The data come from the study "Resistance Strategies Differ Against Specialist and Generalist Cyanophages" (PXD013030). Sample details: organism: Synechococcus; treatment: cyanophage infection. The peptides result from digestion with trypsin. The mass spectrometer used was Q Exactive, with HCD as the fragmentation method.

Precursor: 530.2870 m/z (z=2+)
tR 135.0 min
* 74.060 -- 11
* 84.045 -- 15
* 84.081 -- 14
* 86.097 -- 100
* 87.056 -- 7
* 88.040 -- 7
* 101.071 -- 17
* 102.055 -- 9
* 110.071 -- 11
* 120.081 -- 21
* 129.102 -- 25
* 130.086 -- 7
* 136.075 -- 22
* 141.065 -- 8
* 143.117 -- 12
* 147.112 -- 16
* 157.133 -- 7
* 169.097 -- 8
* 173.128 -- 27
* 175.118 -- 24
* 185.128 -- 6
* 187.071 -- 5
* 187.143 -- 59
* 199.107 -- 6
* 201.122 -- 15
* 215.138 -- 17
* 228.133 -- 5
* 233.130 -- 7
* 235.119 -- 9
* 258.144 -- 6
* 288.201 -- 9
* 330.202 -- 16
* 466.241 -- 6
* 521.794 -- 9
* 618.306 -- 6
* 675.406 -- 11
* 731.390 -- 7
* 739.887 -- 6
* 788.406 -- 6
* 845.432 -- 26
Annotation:
- 147.11: y1 +K
- 618.31: y5
- 731.39: y6 +L
- 845.43: y7 +N
- 215.14: b2 +TL
- 129.10: y1-H2O
- 130.09: y1-NH3
- 258.14: y2-NH3
- 74.06: a1
- 187.14: a2
- 228.13: internal LN
- 84.05: imm. Q-NH3
- 84.08: imm. K-NH3
- 86.10: imm. L/I
- 87.06: imm. N
- 88.04: imm. D
- 101.07: imm. Q
Call: TLNLN[+0.9840]DLQK [more likely than not, 80%] or TLNLNDLQ[+0.9840]K [less likely, 15%]
Observed mass: 1058.559 Da